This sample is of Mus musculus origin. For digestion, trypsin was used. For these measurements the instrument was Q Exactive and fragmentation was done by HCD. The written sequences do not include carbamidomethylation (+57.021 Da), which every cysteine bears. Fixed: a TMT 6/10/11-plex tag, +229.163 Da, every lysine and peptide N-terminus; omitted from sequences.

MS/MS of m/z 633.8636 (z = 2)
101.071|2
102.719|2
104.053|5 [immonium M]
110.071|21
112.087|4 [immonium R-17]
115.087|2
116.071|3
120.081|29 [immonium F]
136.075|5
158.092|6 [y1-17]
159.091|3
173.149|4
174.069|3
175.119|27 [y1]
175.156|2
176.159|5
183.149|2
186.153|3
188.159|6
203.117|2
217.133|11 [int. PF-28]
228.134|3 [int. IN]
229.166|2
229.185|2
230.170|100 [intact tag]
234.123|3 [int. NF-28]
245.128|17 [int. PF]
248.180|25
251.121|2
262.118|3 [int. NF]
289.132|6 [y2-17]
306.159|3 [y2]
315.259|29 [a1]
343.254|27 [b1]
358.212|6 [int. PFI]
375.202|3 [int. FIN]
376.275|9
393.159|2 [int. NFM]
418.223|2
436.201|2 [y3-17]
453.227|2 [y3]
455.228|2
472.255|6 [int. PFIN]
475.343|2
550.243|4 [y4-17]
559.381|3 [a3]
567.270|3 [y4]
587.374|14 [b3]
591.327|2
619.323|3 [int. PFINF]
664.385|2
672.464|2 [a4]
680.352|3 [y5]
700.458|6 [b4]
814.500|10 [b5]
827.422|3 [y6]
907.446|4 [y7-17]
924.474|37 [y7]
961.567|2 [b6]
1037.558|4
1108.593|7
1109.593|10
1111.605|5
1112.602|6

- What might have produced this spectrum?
  LPFINFMR, probability 0.99